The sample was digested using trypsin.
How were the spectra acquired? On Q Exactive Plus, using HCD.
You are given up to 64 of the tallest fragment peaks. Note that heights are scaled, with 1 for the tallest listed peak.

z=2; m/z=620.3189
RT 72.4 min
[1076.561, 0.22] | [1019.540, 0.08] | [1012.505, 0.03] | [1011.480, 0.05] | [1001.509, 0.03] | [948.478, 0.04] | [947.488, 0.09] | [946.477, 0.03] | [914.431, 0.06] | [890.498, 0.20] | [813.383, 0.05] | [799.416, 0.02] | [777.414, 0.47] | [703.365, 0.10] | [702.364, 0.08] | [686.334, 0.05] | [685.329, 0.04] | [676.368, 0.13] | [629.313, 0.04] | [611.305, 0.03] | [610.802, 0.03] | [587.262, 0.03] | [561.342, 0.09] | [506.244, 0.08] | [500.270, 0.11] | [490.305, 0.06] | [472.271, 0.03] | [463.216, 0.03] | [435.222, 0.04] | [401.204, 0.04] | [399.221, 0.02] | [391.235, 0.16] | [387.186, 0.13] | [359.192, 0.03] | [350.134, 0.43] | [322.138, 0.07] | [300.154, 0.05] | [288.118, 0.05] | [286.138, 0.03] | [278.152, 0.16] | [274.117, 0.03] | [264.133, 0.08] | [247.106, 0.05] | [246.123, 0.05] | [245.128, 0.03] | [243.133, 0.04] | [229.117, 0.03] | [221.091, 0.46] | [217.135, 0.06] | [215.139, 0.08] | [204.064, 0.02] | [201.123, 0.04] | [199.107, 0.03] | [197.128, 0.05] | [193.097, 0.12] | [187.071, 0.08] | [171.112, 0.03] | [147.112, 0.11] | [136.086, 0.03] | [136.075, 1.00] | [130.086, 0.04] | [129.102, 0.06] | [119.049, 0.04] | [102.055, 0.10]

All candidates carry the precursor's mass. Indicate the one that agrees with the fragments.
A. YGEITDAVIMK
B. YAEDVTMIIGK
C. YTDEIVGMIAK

Answer: A, YGEITDAVIMK.

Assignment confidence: secure, 99%
Peaks accounted for: 147.11 y1, 278.15 y2, 391.24 y3, 490.31 y4, 561.34 y5, 676.37 y6, 777.41 y7, 890.50 y8, 1019.54 y9, 1076.56 y10, 221.09 b2, 350.13 b3, 463.22 b4, 129.10 y1-H2O, 130.09 y1-NH3, 193.10 a2, 322.14 a3, 435.22 a4, 611.31 parent-H2O^2+, 171.11 int(AV), 187.07 int(GE), 197.13 int(IT-H2O), 215.14 int(IT), 243.13 int(EI), 286.14 int(DAV), 288.12 int(TDA), 300.15 int(GEI), 387.19 int(TDAV), 399.22 int(DAVI), 401.20 int(GEIT), 102.06 imm. E, 136.08 imm. Y